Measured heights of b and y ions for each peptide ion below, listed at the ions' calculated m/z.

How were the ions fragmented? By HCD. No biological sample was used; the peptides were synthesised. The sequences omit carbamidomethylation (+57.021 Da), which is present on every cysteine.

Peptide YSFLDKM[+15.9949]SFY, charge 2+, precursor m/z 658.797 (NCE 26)
-----
- 182.081(86%) [y1]
- 251.103(58%) [b2]
- 329.150(41%) [y2]
- 398.171(30%) [b3]
- 416.182(4%) [y3]
- 451.210(6%) [b7^2]
- 494.726(16%) [b8^2]
- 511.255(14%) [b4]
- 533.749(38%) [y8^2]
- 563.217(5%) [y4]
- 568.260(13%) [b9^2]
- 577.265(5%) [y9^2]
- 626.282(12%) [b5]
- 691.312(20%) [y5]
- 754.377(6%) [b6]
- 806.339(100%) [y6]
- 901.412(18%) [b7]
- 919.423(82%) [y7]
- 988.444(56%) [b8]
- 1066.491(79%) [y8]
- 1135.513(54%) [b9]
- 1153.523(39%) [y9]
-----

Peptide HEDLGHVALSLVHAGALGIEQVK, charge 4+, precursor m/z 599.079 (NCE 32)
-----
- 147.113(10%) [y1]
- 246.181(8%) [y2]
- 267.109(7%) [b2]
- 345.154(100%) [b6^2]
- 374.240(6%) [y3]
- 382.136(9%) [b3]
- 393.740(1%) [y7^2]
- 394.688(37%) [b7^2]
- 430.206(34%) [b8^2]
- 470.249(23%) [b13^3]
- 486.749(17%) [b9^2]
- 493.287(1%) [y10^2]
- 493.928(8%) [b14^3]
- 495.220(3%) [b4]
- 503.282(8%) [y4]
- 512.935(16%) [b15^3]
- 530.265(21%) [b10^2]
- 536.615(16%) [b16^3]
- 552.241(32%) [b5]
- 561.817(26%) [y11^2]
- 574.309(2%) [b17^3]
- 586.807(12%) [b11^2]
- 593.316(12%) [b18^3]
- 611.351(5%) [y12^2]
- 614.691(2%) [y18^3]
- 616.366(4%) [y5]
- 631.011(1%) [b19^3]
- 633.699(1%) [y19^3]
- 636.341(16%) [b12^2]
- 667.893(3%) [y13^2]
- 671.393(2%) [y20^3]
- 673.388(26%) [y6]
- 674.025(2%) [b20^3]
- 689.300(28%) [b6]
- 704.870(2%) [b13^2]
- 709.736(2%) [y21^3]
- 711.409(12%) [y14^2]
- 740.389(3%) [b14^2]
- 752.750(3%) [y22^3]
- 767.951(12%) [y15^2]
- 786.472(13%) [y7]
- 803.470(31%) [y16^2]
- 853.004(9%) [y17^2]
- 857.509(6%) [y8]
- 859.406(2%) [b8]
- 860.960(3%) [b17^2]
- 889.471(13%) [b18^2]
- 914.531(34%) [y9]
- 946.013(4%) [b19^2]
- 972.490(1%) [b9]
- 985.568(30%) [y10]
- 1010.534(5%) [b20^2]
- 1059.522(1%) [b10]
- 1074.563(1%) [b21^2]
- 1122.627(13%) [y11]
- 1172.606(2%) [b11]
- 1221.695(3%) [y12]
- 1271.674(2%) [b12]
- 1421.811(1%) [y14]
-----

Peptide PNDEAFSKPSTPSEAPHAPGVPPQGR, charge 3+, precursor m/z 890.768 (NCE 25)
-----
- 175.119(1%) [y1]
- 212.103(1%) [b2]
- 327.130(1%) [b3]
- 404.227(1%) [y8^2]
- 456.173(1%) [b4]
- 457.252(1%) [y4]
- 508.275(1%) [y10^2]
- 527.210(1%) [b5]
- 554.305(5%) [y5]
- 556.802(4%) [y11^2]
- 592.320(2%) [y12^2]
- 656.841(1%) [y13^2]
- 674.278(2%) [b6]
- 710.394(1%) [y7]
- 748.884(1%) [y15^2]
- 761.310(1%) [b7]
- 779.855(1%) [b15^2]
- 799.408(1%) [y16^2]
- 807.447(12%) [y8]
- 878.484(2%) [y9]
- 889.405(3%) [b8]
- 891.450(100%) [y18^2]
- 896.910(3%) [b17^2]
- 932.429(7%) [b18^2]
- 955.498(1%) [y19^2]
- 980.955(1%) [b19^2]
- 999.014(2%) [y20^2]
- 1015.543(1%) [y10]
- 1059.000(2%) [b21^2]
- 1072.548(1%) [y21^2]
- 1108.066(1%) [y22^2]
- 1112.596(1%) [y11]
- 1174.537(1%) [b11]
- 1230.101(1%) [y24^2]
- 1487.665(1%) [b14]
- 1558.702(1%) [b15]
-----